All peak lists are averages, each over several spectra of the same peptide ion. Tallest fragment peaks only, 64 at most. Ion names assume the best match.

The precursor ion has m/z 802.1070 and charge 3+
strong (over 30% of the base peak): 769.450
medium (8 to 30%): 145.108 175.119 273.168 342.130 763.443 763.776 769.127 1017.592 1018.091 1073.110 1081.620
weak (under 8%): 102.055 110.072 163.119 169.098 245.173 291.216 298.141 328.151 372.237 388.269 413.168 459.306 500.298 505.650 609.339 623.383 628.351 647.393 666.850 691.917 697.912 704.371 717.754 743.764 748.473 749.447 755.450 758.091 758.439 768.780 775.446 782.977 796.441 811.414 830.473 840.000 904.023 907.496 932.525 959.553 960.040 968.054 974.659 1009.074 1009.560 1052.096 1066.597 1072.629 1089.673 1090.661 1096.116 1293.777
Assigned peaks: 110.07 is immonium H, 145.11 is cleaved tag, 175.12 is y1, 245.17 is a1, 273.17 is b1, 372.24 is b2, 500.30 is b3, 609.34 is b9-H3PO4++, 623.38 is y9++, 628.35 is b4, 666.85 is b10-H3PO4++, 691.92 is y10++, 748.47 is y11++, 769.45 is prec-H3PO4+++, 782.98 is y12-H3PO4++, 796.44 is prec-NH3+++, 811.41 is b6-H3PO4, 840.00 is y13-H3PO4++, 904.02 is y14-H3PO4++, 968.05 is y15-H3PO4++, 974.66 is y7, 1017.59 is y16-H3PO4++, 1018.09 is y16-H3PO4++ M+1, 1066.60 is y16++, 1072.63 is y8-NH3, 1089.67 is y8, 1090.66 is y8 M+1
Putative IDs:
#1 (itraq4)-QVQQNS(ph)LHRDSLLTLK(itraq4)R (confident, 99%)
Modified residues: an iTRAQ 4-plex tag on the N-terminus, phosphorylation on S6 and an iTRAQ 4-plex tag on K16 | Calculated monoisotopic mass: 2403.2991 Da | Share of listed intensity explained: 55% | Order not shown by the fragments: N5-S6, S11-K16

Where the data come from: The biological material was derived from Mus musculus. Spectra were acquired by HCD fragmentation.